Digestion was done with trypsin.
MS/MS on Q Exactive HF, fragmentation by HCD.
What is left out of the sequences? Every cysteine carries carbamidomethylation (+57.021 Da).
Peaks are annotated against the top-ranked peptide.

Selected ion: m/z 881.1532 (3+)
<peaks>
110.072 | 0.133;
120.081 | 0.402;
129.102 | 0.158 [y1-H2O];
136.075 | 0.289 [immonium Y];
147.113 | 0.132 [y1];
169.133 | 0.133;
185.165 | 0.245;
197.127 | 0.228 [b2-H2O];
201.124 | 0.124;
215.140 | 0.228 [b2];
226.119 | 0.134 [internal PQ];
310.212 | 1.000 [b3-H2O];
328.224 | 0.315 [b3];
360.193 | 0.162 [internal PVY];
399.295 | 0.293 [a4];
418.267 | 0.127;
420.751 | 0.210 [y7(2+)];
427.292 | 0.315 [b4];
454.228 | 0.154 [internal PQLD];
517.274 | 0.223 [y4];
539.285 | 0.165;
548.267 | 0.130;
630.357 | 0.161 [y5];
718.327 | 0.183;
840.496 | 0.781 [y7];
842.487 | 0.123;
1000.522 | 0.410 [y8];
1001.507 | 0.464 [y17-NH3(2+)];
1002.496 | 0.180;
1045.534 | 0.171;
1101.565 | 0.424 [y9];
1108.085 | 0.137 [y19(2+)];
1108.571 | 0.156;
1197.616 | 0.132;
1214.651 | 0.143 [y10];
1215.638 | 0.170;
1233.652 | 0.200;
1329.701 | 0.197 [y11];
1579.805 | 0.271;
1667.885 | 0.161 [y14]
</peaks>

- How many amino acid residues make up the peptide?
  The peptide is 23 residues long.

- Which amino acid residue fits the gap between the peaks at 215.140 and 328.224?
  The separation is 113.084, consistent with leucine or isoleucine (L/I) at residue mass 113.084.

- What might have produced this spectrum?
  {"LTLVPVYTSPQLDLTCPLLQQNK": "strong"}

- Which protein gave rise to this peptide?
  Nucleoporin 210 (NUP210, A0A6A4SRR1), residues 746 to 768 (shared; other genes: 1).

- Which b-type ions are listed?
  b2, b3 and b4.

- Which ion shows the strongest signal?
  m/z 310.212 is assigned as b3-H2O, that is, the first 3 residues (LTL), charge 1+ after loss of water.